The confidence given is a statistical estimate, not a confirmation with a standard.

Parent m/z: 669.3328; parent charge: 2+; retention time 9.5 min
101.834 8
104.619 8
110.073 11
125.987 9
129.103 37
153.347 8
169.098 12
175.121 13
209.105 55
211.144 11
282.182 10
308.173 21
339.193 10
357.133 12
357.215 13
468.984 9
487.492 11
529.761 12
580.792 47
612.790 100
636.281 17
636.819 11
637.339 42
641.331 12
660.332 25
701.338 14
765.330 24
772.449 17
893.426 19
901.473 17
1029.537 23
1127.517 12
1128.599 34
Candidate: IPAYKEGDAM[+15.9949]AR
Match probability: 99%
PTMs: oxidation on M10
Molecular formula: C57H92N16O19S
Calculated monoisotopic mass: 1336.6445 Da
Matched intensity: 41%
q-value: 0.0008
Neutral mass: 1336.651 Da
Stretches of unproven order: G7-A11
Interpreted peaks:
| m/z | ion |
|---|---|
| 175.121 | y1 |
| 211.144 | b2 |
| 282.182 | b3 |
| 580.792 | y11-CH4SO++ |
| 612.790 | y11++ |
| 636.281 | y6 |
| 660.332 | prec-H2O++ |
| 765.330 | y7 |
| 893.426 | y8 |
| 1127.517 | y10 |
Probably co-isolated: AHVQEGEAVVAAR [z=2] - b2 209.105, b3 308.173, y9 901.473, y10 1029.537, y11 1128.599

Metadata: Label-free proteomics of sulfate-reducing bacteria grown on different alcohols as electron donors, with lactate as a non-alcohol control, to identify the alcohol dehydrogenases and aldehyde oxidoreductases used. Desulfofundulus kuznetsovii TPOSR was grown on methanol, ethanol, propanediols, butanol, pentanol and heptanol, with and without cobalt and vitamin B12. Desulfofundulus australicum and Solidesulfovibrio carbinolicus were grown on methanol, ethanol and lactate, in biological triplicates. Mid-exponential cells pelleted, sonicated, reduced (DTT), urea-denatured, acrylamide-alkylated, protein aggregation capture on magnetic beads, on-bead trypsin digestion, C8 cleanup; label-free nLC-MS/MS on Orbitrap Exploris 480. Sample conditions: material: cells; genotype: wild type; treatment: electron donor: ethanol; dose: 20 mM; medium: sulfate basal medium with cobalt and vitamin B12; time: mid-exponential phase. The protein sample was treated with trypsin for digestion. How were the spectra acquired? On Orbitrap Exploris 480, using HCD.